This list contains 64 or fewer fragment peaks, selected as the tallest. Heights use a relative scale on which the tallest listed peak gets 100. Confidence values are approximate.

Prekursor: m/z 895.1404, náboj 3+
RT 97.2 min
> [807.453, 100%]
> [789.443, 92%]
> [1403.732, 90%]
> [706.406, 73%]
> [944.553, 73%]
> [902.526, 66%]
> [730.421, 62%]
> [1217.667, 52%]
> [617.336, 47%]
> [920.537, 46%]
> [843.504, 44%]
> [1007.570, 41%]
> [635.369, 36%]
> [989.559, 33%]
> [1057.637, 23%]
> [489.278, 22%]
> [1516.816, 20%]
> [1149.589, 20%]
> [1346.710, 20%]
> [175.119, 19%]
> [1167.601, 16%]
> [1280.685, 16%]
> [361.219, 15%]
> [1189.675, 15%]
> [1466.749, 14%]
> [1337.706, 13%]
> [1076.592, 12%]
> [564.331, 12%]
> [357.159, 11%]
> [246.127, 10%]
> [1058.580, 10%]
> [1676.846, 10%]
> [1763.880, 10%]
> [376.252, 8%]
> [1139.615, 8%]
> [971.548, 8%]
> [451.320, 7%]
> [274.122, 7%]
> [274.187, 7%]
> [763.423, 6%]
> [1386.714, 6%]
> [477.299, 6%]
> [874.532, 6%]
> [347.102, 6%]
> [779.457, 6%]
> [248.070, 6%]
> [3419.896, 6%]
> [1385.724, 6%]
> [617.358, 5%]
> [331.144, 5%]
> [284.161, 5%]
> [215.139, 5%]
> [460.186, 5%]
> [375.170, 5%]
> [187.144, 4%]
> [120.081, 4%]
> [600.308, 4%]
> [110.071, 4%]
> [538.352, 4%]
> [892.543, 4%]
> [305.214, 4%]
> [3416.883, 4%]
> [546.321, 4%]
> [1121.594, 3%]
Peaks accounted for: 175.12 -> y(1) | 187.14 -> internal TL-CO | 215.14 -> internal TL | 246.13 -> internal C(cam)L-CO | 248.07 -> internal SC(cam) | 274.12 -> internal C(cam)L | 274.19 -> y(2) | 305.21 -> tag ion | 331.14 -> internal C(cam)LG | 347.10 -> internal GEC(cam) | 357.16 -> internal C(cam)LT-H2O | 361.22 -> y(3) | 375.17 -> internal C(cam)LT | 376.25 -> b(1) | 460.19 -> internal C(cam)LGE | 477.30 -> b(2) | 489.28 -> y(4) | 546.32 -> b(3)-H2O | 564.33 -> b(3) | 600.31 -> y(5)-NH3 | 617.34 -> y(5) | 617.36 -> b(4)-H2O | 635.37 -> b(4) | 706.41 -> b(5) | 730.42 -> y(6) | 779.46 -> a(6) | 789.44 -> b(6)-H2O | 807.45 -> b(6) | 843.50 -> y(7) | 892.54 -> a(7) | 902.53 -> b(7)-H2O | 920.54 -> b(7) | 944.55 -> y(8) | 989.56 -> b(8)-H2O | 1007.57 -> b(8) | 1057.64 -> y(9) | 1149.59 -> b(9)-H2O | 1167.60 -> b(9) | 1217.67 -> y(10) | 1280.69 -> b(10) | 1337.71 -> b(11) | 1346.71 -> y(11) | 1385.72 -> y(12)-H2O | 1386.71 -> y(12)-NH3 | 1403.73 -> y(12) | 1466.75 -> b(12) | 1516.82 -> y(13) | 1676.85 -> y(14) | 1763.88 -> y(15)
Peptide call: (tmtpro)-ATSAATLSC(cam)LGEC(cam)LTLLQQSVR
Assignment confidence: 99%
Alternatives: -
Calculated mass: 2682.4005 Da; Precursor error: -0.4 ppm; Cleavages seen: 21 of 21; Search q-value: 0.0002; Protein's organism: Rattus norvegicus

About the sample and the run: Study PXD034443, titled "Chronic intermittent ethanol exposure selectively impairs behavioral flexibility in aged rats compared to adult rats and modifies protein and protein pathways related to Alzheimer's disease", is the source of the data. Organism of origin: Rattus norvegicus. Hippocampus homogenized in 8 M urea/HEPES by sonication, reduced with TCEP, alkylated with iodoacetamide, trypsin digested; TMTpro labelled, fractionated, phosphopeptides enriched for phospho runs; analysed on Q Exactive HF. The sample: material: hippocampus; time: aged (70 weeks old at start); tmt mix: ethanol gavage and water gavage rats; fraction: 14. Digested with trypsin. Run on Q Exactive HF.